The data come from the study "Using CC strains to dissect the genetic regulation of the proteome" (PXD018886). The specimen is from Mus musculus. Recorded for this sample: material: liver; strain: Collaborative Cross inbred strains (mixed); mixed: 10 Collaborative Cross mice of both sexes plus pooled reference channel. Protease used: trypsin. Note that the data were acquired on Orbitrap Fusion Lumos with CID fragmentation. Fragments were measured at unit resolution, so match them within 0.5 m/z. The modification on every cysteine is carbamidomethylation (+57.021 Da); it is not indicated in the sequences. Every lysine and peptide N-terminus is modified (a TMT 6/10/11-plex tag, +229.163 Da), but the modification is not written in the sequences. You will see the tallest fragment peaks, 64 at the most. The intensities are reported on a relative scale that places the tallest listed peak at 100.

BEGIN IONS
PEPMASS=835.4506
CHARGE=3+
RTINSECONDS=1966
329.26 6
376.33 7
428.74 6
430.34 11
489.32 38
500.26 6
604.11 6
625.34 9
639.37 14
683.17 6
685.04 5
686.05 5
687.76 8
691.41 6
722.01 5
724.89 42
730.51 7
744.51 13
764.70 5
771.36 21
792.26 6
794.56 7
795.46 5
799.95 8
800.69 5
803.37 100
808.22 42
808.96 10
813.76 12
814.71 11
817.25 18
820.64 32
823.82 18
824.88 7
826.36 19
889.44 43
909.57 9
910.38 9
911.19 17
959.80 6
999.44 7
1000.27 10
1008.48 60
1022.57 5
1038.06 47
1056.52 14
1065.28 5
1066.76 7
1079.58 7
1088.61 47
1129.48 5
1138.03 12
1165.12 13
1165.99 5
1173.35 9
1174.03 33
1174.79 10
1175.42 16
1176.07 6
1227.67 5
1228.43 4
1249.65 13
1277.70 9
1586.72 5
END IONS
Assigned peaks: -
Suggested sequence: not identified